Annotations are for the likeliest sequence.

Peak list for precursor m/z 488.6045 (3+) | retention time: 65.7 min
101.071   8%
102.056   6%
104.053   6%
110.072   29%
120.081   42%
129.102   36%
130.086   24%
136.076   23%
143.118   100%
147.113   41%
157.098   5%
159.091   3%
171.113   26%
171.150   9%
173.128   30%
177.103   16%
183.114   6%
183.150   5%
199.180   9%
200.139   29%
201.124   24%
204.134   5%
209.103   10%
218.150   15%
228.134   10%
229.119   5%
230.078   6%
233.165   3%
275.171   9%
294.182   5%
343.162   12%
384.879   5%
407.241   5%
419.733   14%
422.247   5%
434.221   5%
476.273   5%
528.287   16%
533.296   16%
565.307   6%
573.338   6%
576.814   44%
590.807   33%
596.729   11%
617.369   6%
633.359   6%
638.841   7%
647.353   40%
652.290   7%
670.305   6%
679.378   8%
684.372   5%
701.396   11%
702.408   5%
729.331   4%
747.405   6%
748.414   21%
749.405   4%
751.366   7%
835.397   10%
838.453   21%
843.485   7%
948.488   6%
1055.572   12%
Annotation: 147.11 = y1 +K | 218.15 = y2 +A | 573.34 = y5 +NIQ | 701.40 = y6 +Q | 838.45 = y7 +H | 419.73 = y7++ | 476.27 = y8++ +L | 533.30 = y9++ +N | 590.81 = y10++ +D | 647.35 = y11++ +L | 171.11 = b2 +GL | 129.10 = y1-H2O | 130.09 = y1-NH3 | 200.14 = y2-H2O | 201.12 = y2-NH3 | 684.37 = y6-NH3 | 638.84 = y11-NH3++ | 143.12 = a2 | 228.13 = internal-NL | 229.12 = internal-LD | 230.08 = internal-DN | 343.16 = internal-LDN | 101.07 = Q immonium | 110.07 = H immonium
Plausible peptides:
* GLLDNLHQNIQAK (very strong, 99%)
Calculated monoisotopic mass: 1462.7892 Da; Error: +1.7 ppm; Cleavages seen: 9 of 12

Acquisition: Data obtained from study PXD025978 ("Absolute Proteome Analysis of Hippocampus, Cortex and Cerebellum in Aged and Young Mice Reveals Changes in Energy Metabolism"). The sample derives from Mus musculus. Proteolysis: trypsin. The instrument was Q Exactive HF, and the fragmentation method was HCD.